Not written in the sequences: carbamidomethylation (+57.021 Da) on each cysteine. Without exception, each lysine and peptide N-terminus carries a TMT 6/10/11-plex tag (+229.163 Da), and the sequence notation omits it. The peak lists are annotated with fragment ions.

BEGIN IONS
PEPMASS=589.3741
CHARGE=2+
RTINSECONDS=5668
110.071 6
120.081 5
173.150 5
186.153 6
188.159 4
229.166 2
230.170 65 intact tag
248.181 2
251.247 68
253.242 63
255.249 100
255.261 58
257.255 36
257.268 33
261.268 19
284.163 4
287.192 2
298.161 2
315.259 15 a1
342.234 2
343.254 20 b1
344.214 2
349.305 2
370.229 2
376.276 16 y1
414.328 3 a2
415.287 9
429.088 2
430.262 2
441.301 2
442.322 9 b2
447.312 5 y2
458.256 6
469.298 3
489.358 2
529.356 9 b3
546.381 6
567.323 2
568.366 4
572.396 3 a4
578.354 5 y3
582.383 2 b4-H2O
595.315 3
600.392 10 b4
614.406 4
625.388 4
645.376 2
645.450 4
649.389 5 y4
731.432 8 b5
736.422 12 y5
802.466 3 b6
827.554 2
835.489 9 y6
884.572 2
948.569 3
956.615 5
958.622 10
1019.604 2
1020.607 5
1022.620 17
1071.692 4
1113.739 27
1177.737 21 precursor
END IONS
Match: LVSAMAK - 99%
Theoretical neutral mass: 1176.7306 Da | Error: +2.6 ppm | Bonds covered: 6 of 6 | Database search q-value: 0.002 | Taxon: Cyprinodon variegatus | Residues the ladder does not order: none

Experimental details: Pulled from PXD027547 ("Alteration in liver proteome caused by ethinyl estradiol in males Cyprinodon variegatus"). Taxonomy: Cyprinodon variegatus. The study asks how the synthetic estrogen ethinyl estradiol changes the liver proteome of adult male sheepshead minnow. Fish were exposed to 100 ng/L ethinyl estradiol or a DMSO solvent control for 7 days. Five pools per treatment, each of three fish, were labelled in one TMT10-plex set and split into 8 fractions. Conditions of this sample: run type: fraction series; material: liver; sex: male; TMT mix: 5 ethinyl estradiol 100 ng/L pools and 5 solvent control (DMSO) pools; time: 7 days exposure. Proteins were digested with trypsin. Recorded on LTQ Orbitrap Elite.